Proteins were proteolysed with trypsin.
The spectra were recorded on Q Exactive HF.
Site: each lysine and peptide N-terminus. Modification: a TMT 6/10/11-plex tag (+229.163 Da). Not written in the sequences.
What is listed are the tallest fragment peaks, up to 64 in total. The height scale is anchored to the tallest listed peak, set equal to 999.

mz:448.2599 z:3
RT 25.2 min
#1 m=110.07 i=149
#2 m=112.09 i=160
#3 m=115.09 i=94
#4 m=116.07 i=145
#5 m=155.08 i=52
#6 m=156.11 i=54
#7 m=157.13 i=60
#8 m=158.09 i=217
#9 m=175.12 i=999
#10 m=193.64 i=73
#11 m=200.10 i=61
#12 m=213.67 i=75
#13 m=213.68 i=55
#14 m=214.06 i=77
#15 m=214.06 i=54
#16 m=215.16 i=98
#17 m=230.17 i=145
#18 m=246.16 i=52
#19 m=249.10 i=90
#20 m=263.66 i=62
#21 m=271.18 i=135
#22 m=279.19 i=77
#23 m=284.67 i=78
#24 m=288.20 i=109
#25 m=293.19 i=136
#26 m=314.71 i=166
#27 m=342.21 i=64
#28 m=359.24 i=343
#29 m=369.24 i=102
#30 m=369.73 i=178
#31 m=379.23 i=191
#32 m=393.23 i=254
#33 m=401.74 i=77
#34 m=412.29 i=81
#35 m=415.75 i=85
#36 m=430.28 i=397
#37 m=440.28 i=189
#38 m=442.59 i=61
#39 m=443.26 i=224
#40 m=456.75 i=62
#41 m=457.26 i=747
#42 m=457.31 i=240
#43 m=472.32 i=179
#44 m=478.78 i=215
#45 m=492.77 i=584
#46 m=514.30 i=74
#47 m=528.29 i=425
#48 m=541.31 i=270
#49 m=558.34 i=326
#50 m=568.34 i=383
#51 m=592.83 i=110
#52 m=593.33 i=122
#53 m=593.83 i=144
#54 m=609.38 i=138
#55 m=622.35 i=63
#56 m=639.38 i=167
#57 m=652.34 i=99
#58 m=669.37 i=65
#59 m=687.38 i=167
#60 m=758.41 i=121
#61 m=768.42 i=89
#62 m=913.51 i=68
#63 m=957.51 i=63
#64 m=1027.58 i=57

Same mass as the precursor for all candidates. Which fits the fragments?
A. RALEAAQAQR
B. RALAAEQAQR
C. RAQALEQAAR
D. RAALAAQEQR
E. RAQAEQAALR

Choice E, RAQAEQAALR.

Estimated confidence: 0.99
Fragment annotation:
y1	175.12
y2	288.20
y3	359.24
y4	430.28
y5	558.34
y6	687.38
y7	758.41
y9	957.51
b1^2	193.64
b2	457.31
b3^2	293.19
b5^2	393.23
b6	913.51
b6^2	457.26
b7^2	492.77
b8^2	528.29
y1-NH3	158.09
y2-NH3	271.18
y3-NH3	342.21
y5-NH3	541.31
y6-H2O	669.37
b2-NH3	440.28
b3-NH3	568.34
b3-NH3^2	284.67
b4-NH3	639.38
b5-NH3	768.42
parent-NH3^3	442.59
internal AQ	200.10
immonium R-NH3	112.09
intact tag	230.17